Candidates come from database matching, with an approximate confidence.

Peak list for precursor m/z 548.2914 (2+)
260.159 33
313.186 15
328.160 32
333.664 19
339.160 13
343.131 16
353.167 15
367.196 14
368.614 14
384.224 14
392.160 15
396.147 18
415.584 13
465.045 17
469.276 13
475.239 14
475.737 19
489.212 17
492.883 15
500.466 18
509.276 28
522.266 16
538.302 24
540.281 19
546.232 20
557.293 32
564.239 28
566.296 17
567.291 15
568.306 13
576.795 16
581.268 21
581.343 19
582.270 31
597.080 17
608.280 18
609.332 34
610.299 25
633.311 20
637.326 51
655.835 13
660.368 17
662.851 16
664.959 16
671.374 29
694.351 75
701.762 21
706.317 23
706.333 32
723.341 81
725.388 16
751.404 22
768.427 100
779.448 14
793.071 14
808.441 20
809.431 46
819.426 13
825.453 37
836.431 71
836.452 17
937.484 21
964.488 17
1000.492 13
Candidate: AAQGPPSGGLQL
Probability: 99%
Competing matches: none found
Modifications: none
Molecular formula: C47H78N14O16
Calculated mass: 1094.5720 Da
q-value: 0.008
Protein: Receptor-type tyrosine-protein phosphatase N2 (Ptprn2, P80560)
Residues: 477-488
Protein's organism: Mus musculus
Residues whose order the peaks leave open: A1-Q3, S7-G9
Peak identities: y2 at 260.159, b4 at 328.160, int PPSGGL at 509.276, b6 at 522.266, int PSGGLQ at 540.281, y6-NH3 at 557.293, y7 at 671.374, b9-NH3 at 706.317, b9 at 723.341, y8-NH3 at 751.404, y8 at 768.427, y9 at 825.453, b10 at 836.431, b11 at 964.488

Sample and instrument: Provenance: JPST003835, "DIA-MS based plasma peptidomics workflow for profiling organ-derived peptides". The biological source of the sample is Mus musculus. Sample details: material: hippocampus; extract: endogenous peptide extract. Digestion protocol: none (no protease). Spectra were acquired on timsTOF HT.